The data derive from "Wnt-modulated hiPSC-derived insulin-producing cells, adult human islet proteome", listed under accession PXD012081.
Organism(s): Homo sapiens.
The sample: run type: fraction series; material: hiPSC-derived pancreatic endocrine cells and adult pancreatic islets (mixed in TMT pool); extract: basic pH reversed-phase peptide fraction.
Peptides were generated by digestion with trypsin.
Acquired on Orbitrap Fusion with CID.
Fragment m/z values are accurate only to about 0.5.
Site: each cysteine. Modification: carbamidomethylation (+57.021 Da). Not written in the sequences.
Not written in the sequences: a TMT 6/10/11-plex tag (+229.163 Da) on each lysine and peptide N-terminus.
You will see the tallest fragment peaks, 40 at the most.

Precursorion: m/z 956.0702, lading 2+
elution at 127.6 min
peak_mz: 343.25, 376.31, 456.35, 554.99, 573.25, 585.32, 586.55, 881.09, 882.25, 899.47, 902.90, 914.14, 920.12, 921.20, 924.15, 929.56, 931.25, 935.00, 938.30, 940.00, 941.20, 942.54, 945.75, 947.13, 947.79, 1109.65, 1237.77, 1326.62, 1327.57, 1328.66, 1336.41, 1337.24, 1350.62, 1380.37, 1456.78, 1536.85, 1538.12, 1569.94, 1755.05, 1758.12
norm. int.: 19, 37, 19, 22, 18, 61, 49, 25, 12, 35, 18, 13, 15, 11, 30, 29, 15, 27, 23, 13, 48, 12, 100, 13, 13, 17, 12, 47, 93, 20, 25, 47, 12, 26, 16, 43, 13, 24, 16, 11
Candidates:
1. LLEPAQVQQLADK (99%)
Modified residues: only the fixed ones; Elemental formula: C80[13C]8H149N19[15N]2O25; Theoretical neutral mass: 1910.1243 Da; Share of listed intensity explained: 19%; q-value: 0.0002; Protein match: Xyloside xylosyltransferase 1 (XXYLT1, Q8NBI6); Residues: 309-321; Protein's organism: Homo sapiens; Measured neutral mass: 1910.126 Da
Fragment matches:
343.25 b1
376.31 y1
456.35 b2
585.32 b3
931.25 y6
947.13 precursor-H2O^2
1326.62 y10